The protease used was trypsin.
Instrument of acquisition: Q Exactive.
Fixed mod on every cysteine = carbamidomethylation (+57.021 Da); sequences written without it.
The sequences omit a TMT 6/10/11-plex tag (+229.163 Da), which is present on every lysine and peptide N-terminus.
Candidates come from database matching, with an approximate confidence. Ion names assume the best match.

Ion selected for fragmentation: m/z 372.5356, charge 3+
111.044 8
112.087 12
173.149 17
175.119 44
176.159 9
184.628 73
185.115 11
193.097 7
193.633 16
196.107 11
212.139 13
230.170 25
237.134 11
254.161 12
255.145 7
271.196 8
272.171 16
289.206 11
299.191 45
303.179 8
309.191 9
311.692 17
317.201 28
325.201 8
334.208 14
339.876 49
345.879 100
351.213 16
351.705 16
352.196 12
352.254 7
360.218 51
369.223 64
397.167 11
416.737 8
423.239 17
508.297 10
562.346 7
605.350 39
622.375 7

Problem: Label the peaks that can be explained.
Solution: 175.119 = y(1); 272.171 = y(2); 369.223 = y(3); 185.115 = y(3)^2+; 622.375 = y(5); 311.692 = y(5)^2+; 360.218 = y(6)^2+; 397.167 = b(1); 254.161 = y(2)-H2O; 255.145 = y(2)-NH3; 351.213 = y(3)-H2O; 352.196 = y(3)-NH3; 508.297 = y(4)-NH3; 605.350 = y(5)-NH3; 303.179 = y(5)-NH3^2+; 351.705 = y(6)-NH3^2+; 325.201 = b(4)-H3PO4^2+; 339.876 = parent-H3PO4^3+; 112.087 = imm(R-NH3); 230.170 = intact tag

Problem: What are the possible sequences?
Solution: S(ph)PPRPPR [0.99]